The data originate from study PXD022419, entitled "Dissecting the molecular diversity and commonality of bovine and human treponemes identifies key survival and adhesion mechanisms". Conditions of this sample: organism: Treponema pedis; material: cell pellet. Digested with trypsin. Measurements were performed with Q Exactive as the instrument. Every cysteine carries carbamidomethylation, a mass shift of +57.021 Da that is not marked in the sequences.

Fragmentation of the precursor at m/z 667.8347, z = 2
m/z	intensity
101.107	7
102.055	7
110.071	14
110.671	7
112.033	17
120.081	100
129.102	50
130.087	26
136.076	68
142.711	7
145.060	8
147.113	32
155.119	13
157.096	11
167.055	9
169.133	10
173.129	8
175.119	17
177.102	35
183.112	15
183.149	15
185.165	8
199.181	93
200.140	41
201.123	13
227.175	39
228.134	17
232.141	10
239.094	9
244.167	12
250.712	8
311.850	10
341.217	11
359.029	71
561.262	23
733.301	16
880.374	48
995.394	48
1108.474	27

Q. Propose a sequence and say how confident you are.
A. ILLDFGDAEEGR
Estimated confidence: 99%

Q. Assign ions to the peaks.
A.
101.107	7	?
102.055	7	immonium E
110.071	14	?
110.671	7	?
112.033	17	?
120.081	100	immonium F
129.102	50	?
130.087	26	?
136.076	68	?
142.711	7	?
145.060	8	?
147.113	32	?
155.119	13	?
157.096	11	?
167.055	9	?
169.133	10	?
173.129	8	?
175.119	17	y1
177.102	35	?
183.112	15	?
183.149	15	?
185.165	8	?
199.181	93	a2
200.140	41	?
201.123	13	?
227.175	39	b2
228.134	17	?
232.141	10	y2
239.094	9	?
244.167	12	?
250.712	8	?
311.850	10	?
341.217	11	?
359.029	71	?
561.262	23	y5
733.301	16	y7
880.374	48	y8
995.394	48	y9
1108.474	27	y10

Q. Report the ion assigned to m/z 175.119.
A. It is y1 at m/z 175.119: the last residue (R), charge 1+.

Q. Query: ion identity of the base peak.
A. That's immonium F at m/z 120.081, in other words the immonium ion of phenylalanine.